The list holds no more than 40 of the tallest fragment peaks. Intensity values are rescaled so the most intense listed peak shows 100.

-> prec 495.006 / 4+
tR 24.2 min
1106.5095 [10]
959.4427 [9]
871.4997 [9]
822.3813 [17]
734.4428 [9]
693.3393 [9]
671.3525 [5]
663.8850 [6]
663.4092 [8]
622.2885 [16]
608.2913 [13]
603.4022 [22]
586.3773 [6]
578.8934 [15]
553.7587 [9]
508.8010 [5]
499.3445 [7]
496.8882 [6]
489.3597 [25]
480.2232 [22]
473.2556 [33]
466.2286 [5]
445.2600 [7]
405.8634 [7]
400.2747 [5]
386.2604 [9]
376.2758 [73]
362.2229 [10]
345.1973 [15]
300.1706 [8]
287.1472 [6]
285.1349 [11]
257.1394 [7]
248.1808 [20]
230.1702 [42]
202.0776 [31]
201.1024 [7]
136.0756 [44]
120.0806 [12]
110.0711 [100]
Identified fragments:
| m/z | ion |
|---|---|
| 376.2758 | y1 +K(tmt) |
| 489.3597 | y2 +I |
| 603.4022 | y3 +N |
| 734.4428 | y4 +M |
| 871.4997 | y5 +H |
| 671.3525 | y9(2+) |
| 345.1973 | b1 +(tmt)-D |
| 473.2556 | b2 +Q |
| 693.3393 | b4 +YG |
| 822.3813 | b5 +E |
| 959.4427 | b6 +H |
| 480.2232 | b6(2+) |
| 1106.5095 | b7 +F |
| 553.7587 | b7(2+) |
| 622.2885 | b8(2+) +H |
| 496.8882 | b10(3+) +MN |
| 586.3773 | y3-17 |
| 445.2600 | a2 |
| 257.1394 | int HF-28 |
| 285.1349 | int HF |
| 110.0711 | Imm-H |
| 120.0806 | Imm-F |
| 136.0756 | Imm-Y |
| 230.1702 | intact tag |
First choice: (tmt)-DQYGEHFHMNIK(tmt) (confidence 0.99)
Mods: a TMT 6/10/11-plex tag on the N-terminus and a TMT 6/10/11-plex tag on K12 | Elemental formula: C83[13C]8H135N21[15N]2O24S | Monoisotopic mass: 1975.9980 Da | Intensity explained: 76% | Protein match: GMP synthase [glutamine-hydrolyzing] (guaA, A0A1Z3VYQ0) | Protein positions: 260-271 | Order not fixed by the main ion series: none

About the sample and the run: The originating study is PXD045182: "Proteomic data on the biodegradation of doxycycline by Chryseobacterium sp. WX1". Source organism: Chryseobacterium sp. P567. Experimental condition: strain: WX1; material: cells; time: 24 h; medium: doxycycline degradation medium. Digested with trypsin. The measurements used Orbitrap Exploris 480 as the mass spectrometer and HCD for fragmentation.